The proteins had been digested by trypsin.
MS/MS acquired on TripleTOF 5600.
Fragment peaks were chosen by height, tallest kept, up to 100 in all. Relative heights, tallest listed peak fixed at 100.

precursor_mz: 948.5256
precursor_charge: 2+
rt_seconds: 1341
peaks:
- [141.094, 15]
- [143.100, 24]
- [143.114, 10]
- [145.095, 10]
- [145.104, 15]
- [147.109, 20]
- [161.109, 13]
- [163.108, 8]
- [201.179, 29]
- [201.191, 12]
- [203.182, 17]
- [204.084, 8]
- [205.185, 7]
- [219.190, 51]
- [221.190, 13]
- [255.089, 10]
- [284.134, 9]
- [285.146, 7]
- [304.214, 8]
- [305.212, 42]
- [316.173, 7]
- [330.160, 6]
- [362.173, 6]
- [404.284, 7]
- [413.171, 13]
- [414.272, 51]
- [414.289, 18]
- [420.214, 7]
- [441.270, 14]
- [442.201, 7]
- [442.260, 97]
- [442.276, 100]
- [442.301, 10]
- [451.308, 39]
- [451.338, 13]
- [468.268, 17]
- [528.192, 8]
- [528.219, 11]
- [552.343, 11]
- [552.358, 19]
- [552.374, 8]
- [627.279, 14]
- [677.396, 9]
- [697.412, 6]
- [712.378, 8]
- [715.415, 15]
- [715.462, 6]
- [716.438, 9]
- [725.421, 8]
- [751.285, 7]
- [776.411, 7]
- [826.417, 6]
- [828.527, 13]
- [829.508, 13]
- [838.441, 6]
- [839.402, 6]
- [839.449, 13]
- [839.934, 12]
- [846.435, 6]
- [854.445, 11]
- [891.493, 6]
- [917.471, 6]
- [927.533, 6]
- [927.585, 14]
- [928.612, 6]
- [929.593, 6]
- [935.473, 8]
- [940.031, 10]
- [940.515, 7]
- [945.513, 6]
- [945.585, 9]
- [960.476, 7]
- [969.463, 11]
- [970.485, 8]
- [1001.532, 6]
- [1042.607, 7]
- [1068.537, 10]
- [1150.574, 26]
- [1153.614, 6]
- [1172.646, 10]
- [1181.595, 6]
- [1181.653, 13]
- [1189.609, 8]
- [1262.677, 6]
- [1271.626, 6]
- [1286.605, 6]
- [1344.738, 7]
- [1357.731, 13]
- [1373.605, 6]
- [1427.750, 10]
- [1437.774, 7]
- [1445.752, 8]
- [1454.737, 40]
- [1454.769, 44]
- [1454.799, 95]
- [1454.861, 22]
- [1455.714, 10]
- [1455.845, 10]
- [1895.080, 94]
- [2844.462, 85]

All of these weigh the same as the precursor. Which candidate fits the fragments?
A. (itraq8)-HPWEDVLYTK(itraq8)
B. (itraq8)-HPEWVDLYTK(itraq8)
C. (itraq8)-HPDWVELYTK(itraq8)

It is A, (itraq8)-HPWEDVLYTK(itraq8).

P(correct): 99%
Identified fragments: [(552.358, "y2"), (828.527, "y4"), (927.585, "y5"), (1042.607, "y6"), (1357.731, "y8"), (1454.769, "y9"), (442.276, "b1"), (854.445, "b4"), (969.463, "b5"), (1068.537, "b6"), (1445.752, "b9"), (1437.774, "y9-NH3"), (1427.750, "b9-H2O"), (414.272, "a1"), (697.412, "a3"), (940.031, "parent-NH3^2"), (627.279, "int PWEDV"), (305.212, "tag ion")]